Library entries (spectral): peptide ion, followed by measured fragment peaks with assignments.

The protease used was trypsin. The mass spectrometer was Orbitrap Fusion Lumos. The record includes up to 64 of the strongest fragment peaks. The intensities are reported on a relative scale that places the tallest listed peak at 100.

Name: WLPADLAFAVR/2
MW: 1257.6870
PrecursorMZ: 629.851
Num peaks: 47
109.367 2
113.424 3
120.080 14 imm. F
129.102 5
130.065 12
130.294 4
132.709 4
136.075 3
141.102 23 internal-PA-CO
144.080 6
147.112 5
151.228 3
156.494 4
159.091 10 imm. W
169.097 14 internal-PA
175.119 14 y1+
183.149 7
187.087 11
198.128 5
200.143 25
207.370 4
217.133 11
227.154 12
238.122 4
245.131 4
255.149 80
267.149 16
272.175 100 a2+
283.145 9
284.122 27 internal-PAD
295.141 6
300.170 19 b2+
310.014 4
345.226 5 y3+
385.196 4
397.208 9 internal-LPAD
404.661 5
413.256 7
452.822 4
492.292 26 y4+
563.329 44 y5+
676.412 47 y6+
791.439 74 y7+
862.481 28 y8+
863.468 18
943.828 5
959.530 70 y9+
Confidence in the match: almost certain

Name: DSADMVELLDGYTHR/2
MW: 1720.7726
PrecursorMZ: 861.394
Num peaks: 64
104.052 3 imm. M
110.072 2 imm. H
175.071 10 a2+
175.119 20 y1+
185.056 12 b2-H2O+
203.066 18 b2+
203.121 6 internal-MV-CO
219.080 5 internal-DM-CO
229.118 6 internal-VE
231.116 4 internal-MV
241.082 2
247.074 9 internal-DM
252.144 2
256.092 21 b3-H2O+
274.103 14 b3+
294.107 3
295.150 4 y2-NH3+
312.118 3
312.178 7 y2+
318.111 5 internal-ADM
329.147 2
342.200 3 internal-VEL
346.146 6
360.158 4 internal-MVE
362.100 3
371.119 10 b4-H2O+
387.133 2
389.129 50 b4+
396.198 3 y3-NH3+
405.141 2 internal-SADM
413.226 9 y3+
426.162 3
427.145 9
443.175 7
444.171 19
475.181 3
476.216 2
488.197 3
502.155 7 b5-H2O+
520.170 17 b5+
543.251 3
546.226 3
574.223 3
576.282 5
589.281 3
591.244 2 a6+
601.223 4 b6-H2O+
616.280 4 y5-NH3+
619.240 7 b6+
633.309 90 y5+
730.280 2
731.304 3 y6-NH3+
748.337 45 y6+
843.377 2
957.478 3 y8-NH3+
974.503 59 y8+
1085.534 19 y9-H2O+
1103.546 100 y9+
1184.606 4 y10-H2O+
1202.612 52 y10+
1333.649 10 y11+
1334.636 6
1448.696 6
1449.673 3
Confidence in the match: almost certain

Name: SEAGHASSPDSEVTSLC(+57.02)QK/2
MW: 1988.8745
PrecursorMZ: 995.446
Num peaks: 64
110.071 45 imm. H
129.102 14 y1-H2O+
130.086 10 y1-NH3+
133.043 9 imm. C(cam)
147.113 12 y1+
152.081 11
167.093 12 internal-GH-CO
178.064 12
181.107 9 internal-HA-CO
189.087 11 a2+
195.087 14 internal-GH
209.103 22 internal-HA
217.082 16 b2+
238.129 7
239.149 9
240.135 14
257.161 17 y2-H2O+
258.144 35 y2-NH3+
266.124 22 internal-AGH
274.123 9 internal-LC(+57.02)
275.169 23 y2+
289.095 27 internal-C(+57.02)Q
309.118 9
337.163 13 internal-AGHA
400.166 11
401.156 7
417.192 10 y3-H2O+
418.175 14 y3-NH3+
429.161 11 internal-PDSE
435.201 100 y3+
454.205 93 a5+
464.187 16 b5-H2O+
482.198 78 b5+
525.241 46 a6+
528.232 9 internal-PDSEV
535.222 26 b6-H2O+
548.283 25 y4+
553.233 79 b6+
612.268 10 a7+
622.262 15 b7-H2O+
635.316 52 y5+
640.270 41 b7+
691.284 17
699.307 13 a8+
709.277 23 b8-H2O+
710.291 7
719.330 8 y13++
727.302 31 b8+
736.359 60 y6+
835.437 22 y7+
918.428 30
939.384 25 b10+
978.452 15
1051.504 15 y9+
1137.446 18 b12-H2O+
1137.457 9
1155.457 68 b12+
1166.524 8 y10+
1254.519 23 b13+
1263.584 35 y11+
1350.623 9 y12+
1351.612 12
1437.647 41 y13+
1508.683 30 y14+
Confidence in the match: almost certain